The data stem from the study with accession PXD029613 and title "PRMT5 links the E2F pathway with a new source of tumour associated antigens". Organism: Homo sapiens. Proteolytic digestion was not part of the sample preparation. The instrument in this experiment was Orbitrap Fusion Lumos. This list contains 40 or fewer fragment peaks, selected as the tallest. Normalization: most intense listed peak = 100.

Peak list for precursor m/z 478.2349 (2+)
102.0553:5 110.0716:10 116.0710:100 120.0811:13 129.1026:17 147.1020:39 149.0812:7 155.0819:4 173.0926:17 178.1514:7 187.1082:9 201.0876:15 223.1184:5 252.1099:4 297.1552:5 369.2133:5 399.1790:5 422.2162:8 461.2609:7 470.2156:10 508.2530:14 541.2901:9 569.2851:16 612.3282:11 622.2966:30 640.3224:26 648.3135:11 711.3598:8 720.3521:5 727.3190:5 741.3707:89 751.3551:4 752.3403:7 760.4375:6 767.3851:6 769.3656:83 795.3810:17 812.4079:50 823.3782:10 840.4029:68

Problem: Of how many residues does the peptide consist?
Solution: Number of residues: 9.

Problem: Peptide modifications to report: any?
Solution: No reportable modification.

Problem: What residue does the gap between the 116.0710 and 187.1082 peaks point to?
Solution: The gap amounts to 71.0372; the matching residue is alanine (A) at residue mass 71.0371.

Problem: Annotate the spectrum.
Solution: y1 (116.07); y2 (187.11); b2 (201.09); b5 (508.25); b6 (622.30); b7 (769.37); b8 (840.40); b7-H2O (751.36); b7-NH3 (752.34); b8-NH3 (823.38); a2 (173.09); a7 (741.37); a8 (812.41); internal HN (252.11); internal HNF (399.18); internal GIHN (422.22); internal HNFA (470.22); immonium E (102.06); immonium H (110.07); immonium F (120.08)

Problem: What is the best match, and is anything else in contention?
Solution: AEGIHNFAP
P(correct): 99%
Close rivals: -

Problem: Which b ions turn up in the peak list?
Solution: b2, b5, b6, b7 and b8.

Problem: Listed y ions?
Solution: y1 and y2.

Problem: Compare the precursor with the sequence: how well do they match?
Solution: Taking 478.2352 as the calculated m/z, the error equals -0.7 ppm.